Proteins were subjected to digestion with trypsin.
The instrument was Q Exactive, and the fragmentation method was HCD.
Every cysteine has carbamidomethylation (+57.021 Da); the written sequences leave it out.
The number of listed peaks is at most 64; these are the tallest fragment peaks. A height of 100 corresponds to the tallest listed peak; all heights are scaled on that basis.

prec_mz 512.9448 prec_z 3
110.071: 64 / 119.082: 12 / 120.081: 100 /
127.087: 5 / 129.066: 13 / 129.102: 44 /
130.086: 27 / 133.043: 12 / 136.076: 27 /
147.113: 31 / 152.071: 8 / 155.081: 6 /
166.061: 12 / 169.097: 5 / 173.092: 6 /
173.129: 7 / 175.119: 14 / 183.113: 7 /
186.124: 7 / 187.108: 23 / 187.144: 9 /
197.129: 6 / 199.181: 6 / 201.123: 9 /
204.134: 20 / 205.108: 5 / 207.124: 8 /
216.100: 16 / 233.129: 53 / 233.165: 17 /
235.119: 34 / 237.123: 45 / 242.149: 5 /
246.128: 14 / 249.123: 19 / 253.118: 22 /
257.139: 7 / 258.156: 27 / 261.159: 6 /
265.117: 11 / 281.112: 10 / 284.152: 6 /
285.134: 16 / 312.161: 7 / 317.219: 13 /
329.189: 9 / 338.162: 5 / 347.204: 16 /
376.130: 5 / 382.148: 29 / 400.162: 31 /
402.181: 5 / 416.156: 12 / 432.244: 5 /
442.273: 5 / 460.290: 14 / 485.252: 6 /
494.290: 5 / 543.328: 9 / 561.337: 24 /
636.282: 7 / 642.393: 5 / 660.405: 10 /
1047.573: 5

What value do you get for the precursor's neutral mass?
1535.813 Da; that is (m/z − 1.00728) times 3.

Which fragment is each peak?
{"y1": 175.119, "y3": 347.204, "y4": 460.290, "y5": 561.337, "y6": 660.405, "b2": 261.159, "b5": 636.282, "y2-H2O": 258.156, "y4-H2O": 442.273, "y5-H2O": 543.328, "y6-H2O": 642.393, "a2": 233.165, "internal SQC": 376.130, "internal QCL": 402.181, "imm F": 120.081, "imm C(cam)": 133.043}

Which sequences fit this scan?
FLSQCLQVTLATR
Confidence in the match: confident

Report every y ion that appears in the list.
y1, y3, y4, y5 and y6.

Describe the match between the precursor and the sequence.
The theoretical value, m/z 512.9449, yields a relative error of -0.3 ppm.

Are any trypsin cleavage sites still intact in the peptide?
There are none.